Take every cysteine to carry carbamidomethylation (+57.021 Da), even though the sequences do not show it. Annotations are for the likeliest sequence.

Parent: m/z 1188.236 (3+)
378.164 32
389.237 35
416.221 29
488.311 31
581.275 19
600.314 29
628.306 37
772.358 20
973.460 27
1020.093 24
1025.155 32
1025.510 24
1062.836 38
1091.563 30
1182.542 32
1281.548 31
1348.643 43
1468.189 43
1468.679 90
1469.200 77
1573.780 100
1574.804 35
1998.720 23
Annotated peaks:
* 389.237 = y3 +LEK
* 488.311 = y4 +V
* 1348.643 = y12
* 1468.189 = y26^2
* 378.164 = b3 +VYD
* 628.306 = b5 +LH
* 772.358 = b7 +GS
* 1281.548 = b11
* 600.314 = a5
* 1182.542 = prec-NH3^3
* 1468.679 = y26^2 isotope
First choice: VYDLHGSCSYVLAQVCHPKPGDEDFSIVLEK 90%
Monoisotopic mass: 3561.6908 Da; Share of listed intensity explained: 48%; Bond coverage: 7 of 30; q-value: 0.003; Residues whose order the peaks leave open: V1-D3, L4-H5, G6-S7, C8-V11, L12-K19, P20-I27, L29-K31

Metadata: Sample conditions: organism: human gut metagenome; material: feces; clinical group: healthy; extract: protein fraction from sequential DNA/RNA/protein extraction, in-gel tryptic digest. enzyme=trypsin. Tandem mass spectra were obtained on Q Exactive HF.